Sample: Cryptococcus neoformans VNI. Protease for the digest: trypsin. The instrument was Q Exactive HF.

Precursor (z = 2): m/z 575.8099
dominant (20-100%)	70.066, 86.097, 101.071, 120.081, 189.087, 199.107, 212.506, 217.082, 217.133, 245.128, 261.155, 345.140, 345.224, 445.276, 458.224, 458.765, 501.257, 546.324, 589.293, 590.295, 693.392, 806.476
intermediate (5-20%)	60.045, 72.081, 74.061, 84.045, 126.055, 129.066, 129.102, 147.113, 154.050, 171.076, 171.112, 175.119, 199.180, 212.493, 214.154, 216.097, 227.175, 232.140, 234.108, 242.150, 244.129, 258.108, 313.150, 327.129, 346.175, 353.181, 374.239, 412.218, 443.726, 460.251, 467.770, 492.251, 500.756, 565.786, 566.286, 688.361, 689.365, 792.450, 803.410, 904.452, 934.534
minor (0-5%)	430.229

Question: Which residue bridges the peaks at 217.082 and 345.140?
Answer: The two peaks differ by 128.058; this matches glutamine (Q), residue mass 128.059.

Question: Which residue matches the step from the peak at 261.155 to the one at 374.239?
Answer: The interval measures 113.084 and matches leucine or isoleucine (L/I), residue mass 113.084.

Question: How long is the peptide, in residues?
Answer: Length: 10 residues.

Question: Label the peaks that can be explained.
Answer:
217.082  b2
101.071  imm(Q)
345.140  b3
189.087  a2
693.392  y6
120.081  imm(F)
546.324  y5
86.097  imm(L/I)
458.765  y8-18^2
261.155  y2
445.276  y4
806.476  y7
458.224  b4
374.239  y3
84.045  imm(E-18)
129.102  y1-18
147.113  y1
60.045  a1
242.150  internal-QL
74.061  imm(T)
327.129  b3-18
214.154  internal-QL-28
467.770  y8^2
244.129  y2-17
934.534  y8
258.108  internal-EQ
430.229  a4

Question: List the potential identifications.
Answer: SEQLFTALNK 0.99
Probable co-eluting peptide: FPTNVEDIGR, charge 2, m/z 574.29; its peaks: y1 175.119, y2 232.140, b2 245.128, y3 345.224, b3 346.175, y4 460.251, y5 589.293, y6 688.361